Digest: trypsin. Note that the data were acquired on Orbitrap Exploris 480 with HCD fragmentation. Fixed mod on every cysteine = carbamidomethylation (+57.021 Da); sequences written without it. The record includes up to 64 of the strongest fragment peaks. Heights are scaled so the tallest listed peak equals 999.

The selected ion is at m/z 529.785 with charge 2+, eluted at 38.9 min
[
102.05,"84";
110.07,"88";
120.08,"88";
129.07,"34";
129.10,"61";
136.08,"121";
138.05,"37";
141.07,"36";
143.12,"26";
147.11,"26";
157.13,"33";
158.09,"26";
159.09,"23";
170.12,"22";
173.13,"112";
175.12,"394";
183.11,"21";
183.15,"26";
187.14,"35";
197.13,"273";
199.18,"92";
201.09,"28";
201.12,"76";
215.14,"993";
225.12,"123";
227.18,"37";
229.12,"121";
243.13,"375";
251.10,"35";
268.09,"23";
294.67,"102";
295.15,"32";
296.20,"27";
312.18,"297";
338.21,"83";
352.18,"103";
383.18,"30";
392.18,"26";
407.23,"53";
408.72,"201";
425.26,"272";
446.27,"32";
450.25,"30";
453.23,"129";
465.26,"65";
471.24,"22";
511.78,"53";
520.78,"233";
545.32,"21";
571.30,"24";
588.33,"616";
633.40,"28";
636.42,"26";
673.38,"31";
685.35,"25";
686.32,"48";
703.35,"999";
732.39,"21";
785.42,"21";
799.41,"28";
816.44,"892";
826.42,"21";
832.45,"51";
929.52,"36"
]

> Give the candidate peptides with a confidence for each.
1) ELLDYLHR [very strong, 99%]

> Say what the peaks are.
703.35: y5, 215.14: a2, 816.44: y6, 588.33: y4, 175.12: y1, 243.13: b2, 312.18: y2, 425.26: y3, 520.78: parent-H2O 2+, 408.72: y6 2+, 453.23: b4-H2O, 225.12: b2-H2O, 136.08: immonium Y, 229.12: internal LD, 352.18: y5 2+, 294.67: y4 2+, 199.18: internal LL-CO, 110.07: immonium H, 102.05: a1, 338.21: b3-H2O, 201.12: internal LD-CO, 465.26: y7 2+, 686.32: y5-NH3, 227.18: internal LL, 929.52: y7, 295.15: y2-NH3, 799.41: y6-NH3, 158.09: y1-NH3, 392.18: internal LDY, 685.35: y5-H2O, 571.30: y4-NH3, 471.24: b4